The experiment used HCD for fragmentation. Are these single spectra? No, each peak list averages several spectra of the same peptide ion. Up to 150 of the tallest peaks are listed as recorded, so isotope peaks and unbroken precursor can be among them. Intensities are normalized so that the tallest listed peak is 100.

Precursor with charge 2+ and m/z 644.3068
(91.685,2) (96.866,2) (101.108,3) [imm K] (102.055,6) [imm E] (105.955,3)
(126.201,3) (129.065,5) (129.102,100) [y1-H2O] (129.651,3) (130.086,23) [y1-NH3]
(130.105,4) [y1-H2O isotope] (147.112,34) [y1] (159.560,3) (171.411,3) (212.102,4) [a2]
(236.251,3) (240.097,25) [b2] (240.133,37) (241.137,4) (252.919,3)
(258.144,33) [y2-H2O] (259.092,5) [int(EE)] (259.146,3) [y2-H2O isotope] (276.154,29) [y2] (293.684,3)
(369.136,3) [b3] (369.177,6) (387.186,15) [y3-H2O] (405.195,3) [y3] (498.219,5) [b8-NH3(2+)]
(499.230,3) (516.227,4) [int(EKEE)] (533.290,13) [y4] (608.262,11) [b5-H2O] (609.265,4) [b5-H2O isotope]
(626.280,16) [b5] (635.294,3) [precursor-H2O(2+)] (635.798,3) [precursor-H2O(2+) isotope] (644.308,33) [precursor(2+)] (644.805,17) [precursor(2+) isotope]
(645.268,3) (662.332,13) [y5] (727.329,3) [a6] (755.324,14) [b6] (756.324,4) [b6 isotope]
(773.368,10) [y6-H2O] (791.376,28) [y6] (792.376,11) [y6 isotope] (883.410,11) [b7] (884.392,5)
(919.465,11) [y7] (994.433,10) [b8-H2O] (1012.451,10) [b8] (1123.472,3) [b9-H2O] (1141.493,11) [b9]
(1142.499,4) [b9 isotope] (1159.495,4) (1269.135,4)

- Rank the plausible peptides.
  Q[-17.0265]QEKEEKEEK, confident

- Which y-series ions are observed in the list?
  y1, y2, y3, y4, y5, y6 and y7.

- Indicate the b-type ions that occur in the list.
  b2, b3, b5, b6, b7, b8 and b9.

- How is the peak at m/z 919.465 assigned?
  m/z 919.465 is due to y7, that is, the last 7 residues (KEEKEEK), charge 1+.

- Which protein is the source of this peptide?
  Proteasome activator complex subunit 1 (Psme1, P97371), residues 80 to 89.